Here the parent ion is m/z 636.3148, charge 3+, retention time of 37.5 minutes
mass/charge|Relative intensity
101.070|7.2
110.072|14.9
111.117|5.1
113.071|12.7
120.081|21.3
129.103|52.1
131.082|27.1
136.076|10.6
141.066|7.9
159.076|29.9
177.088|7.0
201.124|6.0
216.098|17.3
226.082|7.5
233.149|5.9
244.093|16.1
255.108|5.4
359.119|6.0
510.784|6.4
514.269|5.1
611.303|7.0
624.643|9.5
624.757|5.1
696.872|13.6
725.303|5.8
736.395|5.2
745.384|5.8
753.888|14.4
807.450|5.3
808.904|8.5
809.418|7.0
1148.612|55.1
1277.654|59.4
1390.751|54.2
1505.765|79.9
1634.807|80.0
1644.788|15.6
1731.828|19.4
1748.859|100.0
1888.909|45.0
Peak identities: {"101.070": "Q immonium", "120.081": "F immonium", "131.082": "a2", "141.066": "b2-H2O", "159.076": "b2", "177.088": "y2", "216.098": "y3-H2O", "226.082": "internal NE-H2O", "244.093": "internal NE", "255.108": "b3-H2O", "359.119": "internal NED", "510.784": "y9^2", "736.395": "y7", "808.904": "y14-H2O^2", "1148.612": "y10", "1277.654": "y11", "1390.751": "y12", "1505.765": "y13", "1634.807": "y14", "1731.828": "y15-NH3", "1748.859": "y15"}
Sequence: GTNEDLEQRQFNKLGSA 0.99
PTMs: none | Theoretical neutral mass: 1905.9181 Da | Error: +2.4 ppm | Bond coverage: 9 of 16 | Neutral mass: 1905.923 Da | Order taken from the database: G1-T2, R9-Q10, F11-G15, S16-A17

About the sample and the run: Derived from Mus musculus. The peptides were measured without protease digestion. The experiment used Q Exactive as its mass spectrometer.